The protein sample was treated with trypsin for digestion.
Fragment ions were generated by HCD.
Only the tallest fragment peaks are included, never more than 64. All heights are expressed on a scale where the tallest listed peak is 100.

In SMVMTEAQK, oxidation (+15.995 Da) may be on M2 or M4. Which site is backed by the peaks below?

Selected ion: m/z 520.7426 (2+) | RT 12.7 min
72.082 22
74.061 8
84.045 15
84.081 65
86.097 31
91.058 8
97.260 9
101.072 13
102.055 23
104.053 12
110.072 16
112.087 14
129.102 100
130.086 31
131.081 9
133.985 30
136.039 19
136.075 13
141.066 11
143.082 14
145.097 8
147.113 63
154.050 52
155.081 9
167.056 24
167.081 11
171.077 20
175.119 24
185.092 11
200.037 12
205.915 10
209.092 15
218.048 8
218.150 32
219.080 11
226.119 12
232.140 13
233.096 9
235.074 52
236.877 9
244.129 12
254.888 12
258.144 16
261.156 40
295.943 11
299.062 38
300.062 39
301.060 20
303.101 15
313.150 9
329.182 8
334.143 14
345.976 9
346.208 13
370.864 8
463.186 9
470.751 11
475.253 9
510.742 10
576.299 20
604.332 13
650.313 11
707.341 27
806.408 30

The ion evidence from b2 at 235.074, y6 at 707.341 and y7 at 806.408 matches a modified M2 and not a modification on M4. So it is M2: SM(+15.99)VMTEAQK.

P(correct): 99%
Interpreted peaks: 72.082 Imm-V, 74.061 Imm-T, 84.045 Imm-E-H2O, 84.081 Imm-K-NH3, 101.072 Imm-Q, 102.055 Imm-E, 104.053 Imm-M, 129.102 y1-H2O, 130.086 y1-NH3, 147.113 y1, 171.077 b2-CH4SO, 235.074 b2, 258.144 y2-NH3, 329.182 y3-NH3, 334.143 b3, 346.208 y3, 475.253 y4, 576.299 y5, 707.341 y6, 806.408 y7